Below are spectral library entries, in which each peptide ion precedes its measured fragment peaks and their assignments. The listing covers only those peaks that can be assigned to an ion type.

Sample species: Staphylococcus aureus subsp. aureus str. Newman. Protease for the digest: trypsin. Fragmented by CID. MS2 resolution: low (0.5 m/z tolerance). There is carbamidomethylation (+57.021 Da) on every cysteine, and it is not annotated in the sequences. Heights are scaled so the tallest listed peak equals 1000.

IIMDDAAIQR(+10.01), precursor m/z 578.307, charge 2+
- 199.13 (126) <a2>
- 227.21 (136) <b2>
- 313.20 (76) <y2>
- 426.30 (75) <y3>
- 465.24 (149) <y8²⁺>
- 497.30 (82) <y4>
- 521.63 (90) <y9²⁺>
- 569.49 (183) <parent-H2O²⁺>
- 659.45 (49) <b6>
- 683.49 (82) <y6>
- 684.38 (26) <y6 iso1>
- 730.33 (56) <b7>
- 798.48 (230) <y7>
- 843.52 (43) <b8>
- 929.51 (1000) <y8>
- 971.58 (26) <b9>
- 1042.59 (33) <y9>
Posterior probability: 0.99

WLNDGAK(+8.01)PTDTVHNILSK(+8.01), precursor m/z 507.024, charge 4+
- 272.22 (70) <a2>
- 300.19 (26) <b2>
- 360.30 (120) <y6²⁺>
- 411.60 (97) <y11³⁺>
- 460.21 (180) <y8²⁺>
- 538.12 (101) <y15³⁺>
- 576.07 (688) <y16³⁺>
- 582.43 (45) <y5>
- 607.98 (124) <y11-H2O²⁺ or y17-H2O³⁺>
- 613.76 (1000) <y17³⁺>
- 616.99 (415) <y11²⁺>
- 640.31 (111) <b6-NH3>
- 719.48 (75) <y6>
Posterior probability: 0.99

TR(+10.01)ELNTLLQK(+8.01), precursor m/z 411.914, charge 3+
- 363.05 (114) <y6²⁺>
- 396.45 (1000) <y3>
- 509.44 (206) <y4>
- 624.42 (128) <b5>
Posterior probability: 0.90

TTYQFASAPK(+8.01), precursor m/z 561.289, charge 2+
- 203.03 (90) <b2>
- 252.15 (82) <y2>
- 323.27 (69) <y3>
- 348.18 (102) <b3-H2O>
- 410.34 (93) <y4>
- 460.15 (478) <y8²⁺>
- 476.19 (91) <b4-H2O>
- 481.21 (185) <y5>
- 494.26 (50) <b4>
- 552.12 (1000) <parent-H2O²⁺>
- 623.28 (45) <b5-H2O>
- 628.47 (318) <y6>
- 756.44 (248) <y7>
- 757.58 (59) <y7 iso1>
- 781.42 (45) <b7-H2O>
- 799.42 (48) <b7>
- 870.44 (58) <b8>
- 919.52 (666) <y8>
Posterior probability: 0.99